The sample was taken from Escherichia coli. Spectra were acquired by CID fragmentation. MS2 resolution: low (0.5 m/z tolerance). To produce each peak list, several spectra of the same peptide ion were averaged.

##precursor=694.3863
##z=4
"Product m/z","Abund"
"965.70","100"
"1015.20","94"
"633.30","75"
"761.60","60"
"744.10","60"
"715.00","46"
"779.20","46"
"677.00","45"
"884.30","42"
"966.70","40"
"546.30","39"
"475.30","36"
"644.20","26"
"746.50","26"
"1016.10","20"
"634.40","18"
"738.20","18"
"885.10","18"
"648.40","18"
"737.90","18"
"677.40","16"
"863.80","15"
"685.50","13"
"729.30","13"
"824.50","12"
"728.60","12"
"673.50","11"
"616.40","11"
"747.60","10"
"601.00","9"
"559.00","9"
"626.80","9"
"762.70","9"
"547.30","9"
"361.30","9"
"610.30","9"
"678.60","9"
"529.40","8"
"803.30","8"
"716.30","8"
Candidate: SSLAERLKSLMQLVPIYVLSANGER
Match confidence: 99%
Mods: none
Calculated monoisotopic mass: 2773.5160 Da
Matched intensity: 64%
Protein: Serine/threonine kinase YeaG (yeaG, P0ACY3)
Protein positions: 117-141
Taxon: Escherichia coli
Peak assignments:
361.30	y3
475.30	y4
546.30	y5
547.30	y5 iso1
616.40	a6 or y6-NH3
633.30	y6
634.40	y6 iso1
644.20	b6 or b17^3+
677.40	b18^3+
715.00	b19^3+
716.30	y13^2+
744.10	b20^3+
746.50	y7
747.60	y7 iso1
779.20	b14^2+
884.30	b16^2+
965.70	b17^2+
1015.20	b18^2+